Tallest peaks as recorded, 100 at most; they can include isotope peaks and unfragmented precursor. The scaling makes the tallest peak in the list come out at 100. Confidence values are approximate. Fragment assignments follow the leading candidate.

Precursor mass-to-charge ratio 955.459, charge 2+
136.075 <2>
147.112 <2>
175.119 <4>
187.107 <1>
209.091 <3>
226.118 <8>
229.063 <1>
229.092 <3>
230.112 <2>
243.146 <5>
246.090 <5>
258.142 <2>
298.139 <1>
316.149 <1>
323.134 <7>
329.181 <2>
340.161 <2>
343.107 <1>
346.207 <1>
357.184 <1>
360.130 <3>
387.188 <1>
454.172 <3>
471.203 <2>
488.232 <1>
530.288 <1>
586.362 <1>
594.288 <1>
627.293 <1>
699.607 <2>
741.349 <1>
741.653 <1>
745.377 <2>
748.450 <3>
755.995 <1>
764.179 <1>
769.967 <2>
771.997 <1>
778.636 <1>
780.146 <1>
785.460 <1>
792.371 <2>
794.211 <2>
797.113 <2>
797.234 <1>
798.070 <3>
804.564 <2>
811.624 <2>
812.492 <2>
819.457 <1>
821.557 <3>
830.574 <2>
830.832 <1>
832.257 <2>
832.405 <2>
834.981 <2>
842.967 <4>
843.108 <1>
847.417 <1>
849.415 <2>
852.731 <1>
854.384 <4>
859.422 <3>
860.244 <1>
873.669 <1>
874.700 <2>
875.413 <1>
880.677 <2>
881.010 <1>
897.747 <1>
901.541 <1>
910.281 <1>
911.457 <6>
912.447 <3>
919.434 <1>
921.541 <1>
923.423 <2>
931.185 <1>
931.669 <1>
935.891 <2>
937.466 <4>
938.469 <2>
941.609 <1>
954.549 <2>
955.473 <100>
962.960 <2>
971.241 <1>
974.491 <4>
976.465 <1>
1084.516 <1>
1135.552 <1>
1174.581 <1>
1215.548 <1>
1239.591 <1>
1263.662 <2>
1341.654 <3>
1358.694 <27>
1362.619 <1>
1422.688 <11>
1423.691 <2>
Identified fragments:
y1 +K	147.112
y3 +AQ	346.207
y5 +TM(ox)	594.288
y8 +NSQ	923.423
y13	1422.688
b2 +MN	246.090
b3 +N	360.130
b4 +K	488.232
y2-NH3	258.142
y3-NH3	329.181
y5-CH4SO	530.288
y7-CH4SO	745.377
y8-CH4SO	859.422
y13-CH4SO	1358.694
b2-NH3	229.063
b3-NH3	343.107
b4-NH3	471.203
b10-NH3	1084.516
y13 isotope	1423.691
Proposed sequence: MNNKPSTTLNSQTM(ox)AQK
Confidence: 90%
Formula: C76H132N24O29S2
Calculated mass: 1908.9033 Da
Share of listed intensity explained: 21%
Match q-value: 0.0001
Order not shown by the fragments: M1-N2, P5-L9, N10-Q12, T13-M14, A15-Q16

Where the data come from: The sample material stems from Schistosoma mansoni. Sample conditions: material: male head; time: adult, 45 days after mouse infection; sex: male. The protein sample was treated with trypsin for digestion.